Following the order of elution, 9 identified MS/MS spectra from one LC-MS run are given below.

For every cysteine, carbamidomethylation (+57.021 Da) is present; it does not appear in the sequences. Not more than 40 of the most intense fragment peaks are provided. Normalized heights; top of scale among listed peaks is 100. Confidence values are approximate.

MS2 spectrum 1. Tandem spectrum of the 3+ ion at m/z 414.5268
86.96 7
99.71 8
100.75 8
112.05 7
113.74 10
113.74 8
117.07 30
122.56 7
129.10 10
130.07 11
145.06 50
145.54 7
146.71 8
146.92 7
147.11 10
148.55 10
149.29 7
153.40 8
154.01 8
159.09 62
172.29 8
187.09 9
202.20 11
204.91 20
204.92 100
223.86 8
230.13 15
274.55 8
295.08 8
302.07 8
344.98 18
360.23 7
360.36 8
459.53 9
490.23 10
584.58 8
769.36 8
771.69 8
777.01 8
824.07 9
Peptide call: SGAWAAAHNNDK - 0.90
PTMs: none
Chemical formula: C52H76N18O18
Monoisotopic mass: 1240.5585 Da
Explained intensity: 32%
Bonds covered: 4 of 11
Ions assigned: a2+ (117.07), y1-H2O+ (129.10), b2+ (145.06), y1+ (147.11), immonium W (159.09), y4+ (490.23), y7+ (769.36)

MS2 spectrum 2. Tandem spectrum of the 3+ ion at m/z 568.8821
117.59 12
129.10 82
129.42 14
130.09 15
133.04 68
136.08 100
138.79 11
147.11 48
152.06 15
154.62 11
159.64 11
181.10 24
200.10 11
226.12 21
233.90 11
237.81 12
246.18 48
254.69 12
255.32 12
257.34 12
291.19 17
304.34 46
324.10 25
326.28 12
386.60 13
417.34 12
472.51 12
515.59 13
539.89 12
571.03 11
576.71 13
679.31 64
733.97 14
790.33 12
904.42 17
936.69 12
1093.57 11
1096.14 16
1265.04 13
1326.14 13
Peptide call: YCDDSCPQTCGDVK - 0.90
PTMs: only the fixed ones
Chemical formula: C66H101N19O28S3
Monoisotopic mass: 1703.6226 Da
Explained intensity: 53%
Bonds covered: 5 of 13
Ions assigned: y1-H2O+ (129.10), y1-NH3+ (130.09), immonium C(cam) (133.04), immonium Y (136.08), y1+ (147.11), y2+ (246.18), b2+ (324.10), y6+ (679.31), y7-NH3+ (790.33), y8+ (904.42)

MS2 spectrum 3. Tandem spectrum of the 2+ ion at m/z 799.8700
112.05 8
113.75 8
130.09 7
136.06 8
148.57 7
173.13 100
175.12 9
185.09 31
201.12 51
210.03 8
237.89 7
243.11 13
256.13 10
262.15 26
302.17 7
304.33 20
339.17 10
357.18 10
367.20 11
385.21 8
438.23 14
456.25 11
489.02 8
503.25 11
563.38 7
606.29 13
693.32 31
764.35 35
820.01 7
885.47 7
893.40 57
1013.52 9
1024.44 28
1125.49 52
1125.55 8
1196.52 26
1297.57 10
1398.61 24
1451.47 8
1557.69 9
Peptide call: TVTTATMEASSAGESR - 0.99
PTMs: none
Chemical formula: C62H107N19O28S
Monoisotopic mass: 1597.7254 Da
Explained intensity: 67%
Bonds covered: 11 of 15
Ions assigned: a2+ (173.13), y1+ (175.12), b2+ (201.12), y2+ (262.15), b3+ (302.17), b4-H2O+ (385.21), b5-H2O+ (456.25), y6+ (606.29), y7+ (693.32), y8+ (764.35), y9+ (893.40), y10+ (1024.44), y11+ (1125.49), y12+ (1196.52), y13+ (1297.57), y14+ (1398.61)

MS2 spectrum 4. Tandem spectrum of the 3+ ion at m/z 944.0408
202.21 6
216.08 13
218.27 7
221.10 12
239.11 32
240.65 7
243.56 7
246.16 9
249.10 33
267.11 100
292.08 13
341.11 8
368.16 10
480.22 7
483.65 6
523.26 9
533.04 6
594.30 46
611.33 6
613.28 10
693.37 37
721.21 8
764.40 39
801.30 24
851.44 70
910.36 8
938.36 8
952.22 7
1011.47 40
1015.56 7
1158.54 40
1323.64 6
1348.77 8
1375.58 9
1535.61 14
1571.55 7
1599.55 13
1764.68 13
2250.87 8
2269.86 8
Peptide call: HETCLCHQGGDCGCFCSAVANYAR - 0.99
PTMs: only the fixed ones
Chemical formula: C112H168N38O39S5
Monoisotopic mass: 2829.0934 Da
Explained intensity: 75%
Bonds covered: 15 of 23
Ions assigned: a2+ (239.11), y2+ (246.16), b2-H2O+ (249.10), b2+ (267.11), b3+ (368.16), y4+ (523.26), y5+ (594.30), y6+ (693.37), y7+ (764.40), b6+ (801.30), y8+ (851.44), a7+ (910.36), b7+ (938.36), y9+ (1011.47), y10+ (1158.54), y12+ (1375.58), y13+ (1535.61), y16+ (1764.68)

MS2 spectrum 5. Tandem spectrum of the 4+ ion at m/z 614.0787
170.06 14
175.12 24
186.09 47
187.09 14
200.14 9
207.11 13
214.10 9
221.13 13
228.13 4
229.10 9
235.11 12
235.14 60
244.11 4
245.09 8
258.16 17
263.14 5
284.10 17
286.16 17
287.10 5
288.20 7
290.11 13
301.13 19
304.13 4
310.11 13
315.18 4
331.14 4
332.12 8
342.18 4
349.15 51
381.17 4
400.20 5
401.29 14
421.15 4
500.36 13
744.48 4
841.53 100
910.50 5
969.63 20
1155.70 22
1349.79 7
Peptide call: NAYVWNLQDGHWKPMLVILR - 0.99
PTMs: none
Chemical formula: C115H173N31O27S
Monoisotopic mass: 2452.2838 Da
Explained intensity: 83%
Bonds covered: 12 of 19
Ions assigned: y1+ (175.12), b2+ (186.09), int. NL-CO (200.14), int. AY-CO (207.11), int. NL (228.13), int. PM (229.10), int. AY (235.11), int. YV-CO (235.14), int. VW-CO (258.16), int. YV (263.14), int. VW (286.16), y2+ (288.20), int. WN (301.13), int. DGH (310.11), int. WK (315.18), b3-H2O+ (331.14), b3-NH3+ (332.12), int. PML (342.18), b3+ (349.15), int. GHW (381.17), int. VWN (400.20), y3+ (401.29), y4+ (500.36), y6+ (744.48), y7+ (841.53), y15++ (910.50), y8+ (969.63), y9+ (1155.70), y11+ (1349.79)

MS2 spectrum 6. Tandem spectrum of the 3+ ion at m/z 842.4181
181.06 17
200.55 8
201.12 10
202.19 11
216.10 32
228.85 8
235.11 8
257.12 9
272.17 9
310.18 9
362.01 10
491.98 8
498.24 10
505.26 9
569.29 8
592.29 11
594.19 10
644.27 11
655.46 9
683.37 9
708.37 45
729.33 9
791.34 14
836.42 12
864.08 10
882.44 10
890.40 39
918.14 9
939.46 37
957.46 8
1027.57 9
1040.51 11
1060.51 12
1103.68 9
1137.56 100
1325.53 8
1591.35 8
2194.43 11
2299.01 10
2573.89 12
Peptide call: SQPGPDNYFVLGLPTGSSPLGMYK - 0.90
PTMs: none
Chemical formula: C115H173N27O35S
Monoisotopic mass: 2524.2308 Da
Explained intensity: 48%
Bonds covered: 8 of 23
Ions assigned: b2+ (216.10), y2+ (310.18), y4+ (498.24), y11++ (569.29), int. PGPDNY (644.27), y6+ (708.37), prec-H2O+++ (836.42), y8+ (882.44), y9+ (939.46), y10+ (1040.51), y11+ (1137.56)

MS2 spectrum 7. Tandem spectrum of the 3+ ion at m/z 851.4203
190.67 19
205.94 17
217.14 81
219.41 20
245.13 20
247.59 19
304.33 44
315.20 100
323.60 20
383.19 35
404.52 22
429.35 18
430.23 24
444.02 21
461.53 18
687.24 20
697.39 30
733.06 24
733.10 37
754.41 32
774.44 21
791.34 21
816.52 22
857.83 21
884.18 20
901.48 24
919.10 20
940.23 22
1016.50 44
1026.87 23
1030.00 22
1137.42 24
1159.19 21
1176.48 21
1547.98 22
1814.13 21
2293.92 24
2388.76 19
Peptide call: MLECGSLPSLFTTVDFGPGIDPAK - 0.90
PTMs: only the fixed ones
Chemical formula: C114H178N26O36S2
Monoisotopic mass: 2551.2338 Da
Explained intensity: 40%
Bonds covered: 8 of 23
Ions assigned: a2+ (217.14), b2+ (245.13), y3+ (315.20), int. PGID (383.19), y4+ (430.23), y7+ (697.39), y8+ (754.41), b7+ (791.34), y9+ (901.48), y10+ (1016.50)

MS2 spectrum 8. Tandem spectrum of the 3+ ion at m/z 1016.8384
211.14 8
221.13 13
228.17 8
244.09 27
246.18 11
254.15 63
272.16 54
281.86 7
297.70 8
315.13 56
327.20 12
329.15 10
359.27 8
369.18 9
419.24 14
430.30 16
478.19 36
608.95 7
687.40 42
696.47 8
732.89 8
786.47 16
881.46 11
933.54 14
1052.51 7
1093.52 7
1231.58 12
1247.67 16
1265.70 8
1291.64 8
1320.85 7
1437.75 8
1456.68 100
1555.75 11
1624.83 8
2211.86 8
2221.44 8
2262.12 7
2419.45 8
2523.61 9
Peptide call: ASLMPLYTSESMLTFEGEQFVGAEAIVK - 0.90
PTMs: none
Chemical formula: C137H214N30O44S2
Monoisotopic mass: 3047.4872 Da
Explained intensity: 47%
Bonds covered: 10 of 27
Ions assigned: y2-H2O+ (228.17), y2+ (246.18), b3-H2O+ (254.15), b3+ (272.16), int. GEQ (315.13), int. GAEA (329.15), y3+ (359.27), y4+ (430.30), y7+ (687.40), y8+ (786.47), y9+ (933.54), b10+ (1093.52), y12+ (1247.67), y15+ (1624.83)

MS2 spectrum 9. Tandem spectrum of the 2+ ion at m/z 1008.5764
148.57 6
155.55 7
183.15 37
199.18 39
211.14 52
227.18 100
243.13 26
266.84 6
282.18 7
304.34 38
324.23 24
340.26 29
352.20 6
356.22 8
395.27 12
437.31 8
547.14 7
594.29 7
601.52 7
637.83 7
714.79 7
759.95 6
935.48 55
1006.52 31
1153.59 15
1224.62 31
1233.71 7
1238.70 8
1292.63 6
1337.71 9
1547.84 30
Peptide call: LLLEPLLAFAPNSLTFEK - 0.90
PTMs: none
Chemical formula: C97H154N20O26
Monoisotopic mass: 2015.1343 Da
Explained intensity: 78%
Bonds covered: 8 of 17
Ions assigned: int. PL-CO (183.15), a2+ (199.18), int. PL (211.14), b2+ (227.18), int. LE (243.13), int. PLL (324.23), b3+ (340.26), int. LLE (356.22), int. PLLA (395.27), y8+ (935.48), y9+ (1006.52), y10+ (1153.59), y11+ (1224.62), y12+ (1337.71), y14+ (1547.84)

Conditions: The enzyme used for digestion was trypsin. Run on Q Exactive.